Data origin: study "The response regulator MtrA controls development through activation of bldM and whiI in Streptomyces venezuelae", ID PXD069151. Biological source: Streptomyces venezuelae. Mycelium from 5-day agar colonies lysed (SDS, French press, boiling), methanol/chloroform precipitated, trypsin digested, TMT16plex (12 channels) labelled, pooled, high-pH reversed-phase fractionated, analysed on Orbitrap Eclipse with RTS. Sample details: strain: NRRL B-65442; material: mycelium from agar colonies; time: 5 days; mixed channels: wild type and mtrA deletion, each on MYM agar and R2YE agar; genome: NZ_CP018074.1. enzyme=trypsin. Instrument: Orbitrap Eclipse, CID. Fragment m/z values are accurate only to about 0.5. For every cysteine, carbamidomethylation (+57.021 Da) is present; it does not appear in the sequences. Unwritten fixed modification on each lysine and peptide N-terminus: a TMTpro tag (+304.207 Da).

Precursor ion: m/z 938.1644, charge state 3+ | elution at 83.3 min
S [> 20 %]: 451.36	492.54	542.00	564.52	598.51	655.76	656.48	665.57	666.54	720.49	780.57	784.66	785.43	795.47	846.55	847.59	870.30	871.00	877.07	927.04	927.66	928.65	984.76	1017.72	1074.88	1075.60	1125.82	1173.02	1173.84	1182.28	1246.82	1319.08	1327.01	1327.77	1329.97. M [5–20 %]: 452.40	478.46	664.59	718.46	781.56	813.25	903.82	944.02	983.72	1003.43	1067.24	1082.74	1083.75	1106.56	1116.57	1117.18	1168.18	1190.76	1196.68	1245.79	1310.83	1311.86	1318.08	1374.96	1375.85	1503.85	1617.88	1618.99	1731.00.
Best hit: EGLNQHVLDQEGNFFDTLK [99%]
Modified residues: only the fixed ones
Calculated mass: 2811.4689 Da
Share of listed intensity explained: 43%
Cleavages seen: 14 of 18
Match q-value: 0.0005
Protein match: Aspartate aminotransferase family protein (DEJ46_10990, A0A5P2AMW7)
Precursor neutral mass: 2811.471 Da
Explained peaks: y1 at 451.36, y1 M+1 at 452.40, b6++ at 492.54, b7++ at 542.00, y2 at 564.52, b8++ at 598.51, y3 at 665.57, b4 at 718.46, y4 at 780.57, y4 M+1 at 781.56, b11++ at 784.66, b12++ at 813.25, b5 at 846.55, b5 M+1 at 847.59, b13++ at 870.30, y5 at 927.66, b6 at 983.72, b16++ or y6 at 1074.88, b7 at 1082.74, b7 M+1 at 1083.75, y8 at 1245.79, b9 at 1310.83, y11 at 1617.88, y11 M+1 at 1618.99, y12 at 1731.00